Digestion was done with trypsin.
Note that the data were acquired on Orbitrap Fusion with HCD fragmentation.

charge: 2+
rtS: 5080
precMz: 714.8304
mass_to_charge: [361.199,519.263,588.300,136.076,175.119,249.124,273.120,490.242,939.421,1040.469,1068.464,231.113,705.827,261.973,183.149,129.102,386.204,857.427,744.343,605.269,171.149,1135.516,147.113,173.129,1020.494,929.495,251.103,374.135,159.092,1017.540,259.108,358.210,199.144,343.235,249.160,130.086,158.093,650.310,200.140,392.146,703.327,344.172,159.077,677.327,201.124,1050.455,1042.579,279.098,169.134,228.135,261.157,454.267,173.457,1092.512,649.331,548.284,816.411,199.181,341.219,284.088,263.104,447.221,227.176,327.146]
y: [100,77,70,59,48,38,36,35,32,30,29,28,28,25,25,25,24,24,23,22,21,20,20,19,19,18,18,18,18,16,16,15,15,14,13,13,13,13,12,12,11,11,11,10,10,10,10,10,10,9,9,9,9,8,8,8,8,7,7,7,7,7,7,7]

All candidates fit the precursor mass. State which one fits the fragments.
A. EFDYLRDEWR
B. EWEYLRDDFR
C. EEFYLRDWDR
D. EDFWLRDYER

Result: A, EFDYLRDEWR. In terms of matched b and y ions, the counts are 9 for A, 2 for B, 2 for C and 4 for D.

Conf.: 99%
Explained peaks: y1 at 175.119, y2 at 361.199, y3 at 490.242, y4 at 605.269, y7++ at 519.263, y9++ at 650.310, b3 at 392.146, b7 at 939.421, b8 at 1068.464, y1-NH3 at 158.093, y2-NH3 at 344.172, y5-NH3 at 744.343, y6-NH3 at 857.427, y7-NH3 at 1020.494, y8-NH3 at 1135.516, b2-H2O at 259.108, b3-H2O at 374.135, b8-H2O at 1050.455, a2 at 249.124, a8 at 1040.469, precursor-H2O++ at 705.827, int DY-CO at 251.103, int FD at 263.104, int DY at 279.098, int DYLR at 548.284, imm. Y at 136.076, imm. W at 159.092